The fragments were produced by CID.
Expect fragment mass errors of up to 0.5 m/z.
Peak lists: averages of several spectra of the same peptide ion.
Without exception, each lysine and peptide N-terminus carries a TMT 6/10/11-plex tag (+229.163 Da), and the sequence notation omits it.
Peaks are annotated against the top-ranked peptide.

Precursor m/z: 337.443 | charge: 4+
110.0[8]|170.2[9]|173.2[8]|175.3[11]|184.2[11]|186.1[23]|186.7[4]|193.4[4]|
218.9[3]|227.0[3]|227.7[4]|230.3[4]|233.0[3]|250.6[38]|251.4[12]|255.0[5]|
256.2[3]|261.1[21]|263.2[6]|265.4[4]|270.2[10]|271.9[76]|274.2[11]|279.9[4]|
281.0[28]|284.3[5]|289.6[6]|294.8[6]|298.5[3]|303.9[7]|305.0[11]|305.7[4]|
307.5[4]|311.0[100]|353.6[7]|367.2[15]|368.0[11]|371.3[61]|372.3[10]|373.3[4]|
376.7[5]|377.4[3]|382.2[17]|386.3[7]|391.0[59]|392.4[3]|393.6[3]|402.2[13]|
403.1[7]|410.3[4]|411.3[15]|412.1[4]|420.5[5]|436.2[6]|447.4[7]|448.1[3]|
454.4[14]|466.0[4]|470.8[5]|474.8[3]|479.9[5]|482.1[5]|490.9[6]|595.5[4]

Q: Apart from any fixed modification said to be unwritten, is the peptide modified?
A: No, there is none to report.

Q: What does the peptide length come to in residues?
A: Peptide length = 10 residues.

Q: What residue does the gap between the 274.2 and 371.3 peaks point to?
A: The separation is 97.1, consistent with proline (P) at residue mass 97.1.

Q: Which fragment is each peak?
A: 274.2 [y(2)], 371.3 [y(3)], 391.0 [y(7)^2], 261.1 [y(7)^3], 367.2 [b(1)], 184.2 [b(1)^2], 411.3 [b(6)-H2O^2], 110.0 [imm(H)], 372.3 [y(3) isotope]

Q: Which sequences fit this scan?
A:
1. HSLGQSHPVR 99%

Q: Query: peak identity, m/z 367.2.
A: Ion: b(1). m/z: 367.2. Corresponds to the first residue (H), charge 1+.

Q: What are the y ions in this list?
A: y2, y3 and y7.

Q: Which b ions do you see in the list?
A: b1.